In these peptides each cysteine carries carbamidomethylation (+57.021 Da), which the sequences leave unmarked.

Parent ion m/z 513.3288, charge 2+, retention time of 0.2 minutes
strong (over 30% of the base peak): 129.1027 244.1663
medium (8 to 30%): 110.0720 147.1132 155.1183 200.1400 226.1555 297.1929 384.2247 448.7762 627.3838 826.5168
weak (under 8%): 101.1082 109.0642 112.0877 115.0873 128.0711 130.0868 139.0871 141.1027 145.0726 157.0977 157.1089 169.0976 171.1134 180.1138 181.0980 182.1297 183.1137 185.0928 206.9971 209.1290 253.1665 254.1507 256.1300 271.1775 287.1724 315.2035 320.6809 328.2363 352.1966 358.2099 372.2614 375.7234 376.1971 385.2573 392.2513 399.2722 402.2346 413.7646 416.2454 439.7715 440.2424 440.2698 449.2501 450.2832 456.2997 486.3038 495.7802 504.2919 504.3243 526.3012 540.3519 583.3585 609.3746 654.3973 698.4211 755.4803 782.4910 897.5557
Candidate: KAAKSPAKPK
Conf.: 0.99
Mods: none
Mass error: +3.6 ppm
Precursor neutral mass: 1024.643 Da
Stretches of unproven order: none
Interpreted peaks:
  147.1132 y(1) +K
  244.1663 y(2) +P
  372.2614 y(3) +K
  540.3519 y(5) +PA
  627.3838 y(6) +S
  755.4803 y(7) +K
  826.5168 y(8) +A
  413.7646 y(8)++
  897.5557 y(9) +A
  200.1400 b(2) +KA
  271.1775 b(3) +A
  399.2722 b(4) +K
  486.3038 b(5) +S
  583.3585 b(6) +P
  654.3973 b(7) +A
  782.4910 b(8) +K
  129.1027 y(1)-H2O
  130.0868 y(1)-NH3
  226.1555 y(2)-H2O
  609.3746 y(6)-H2O
  182.1297 b(2)-H2O
  183.1137 b(2)-NH3
  253.1665 b(3)-H2O
  254.1507 b(3)-NH3
  101.1082 a(1)
  504.3243 precursor-H2O++
  256.1300 int. SPA
  287.1724 int. AKS
  297.1929 int. PAK
  358.2099 int. AAKS
  384.2247 int. AKSP

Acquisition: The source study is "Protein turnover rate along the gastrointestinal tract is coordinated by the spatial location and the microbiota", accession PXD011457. Organism: Mus musculus. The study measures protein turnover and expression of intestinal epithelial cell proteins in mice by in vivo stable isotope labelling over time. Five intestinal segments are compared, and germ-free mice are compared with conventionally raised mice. Experimental condition: fraction: SAX fraction pH 11. Peptides were generated by digestion with trypsin. Spectra were acquired by HCD fragmentation.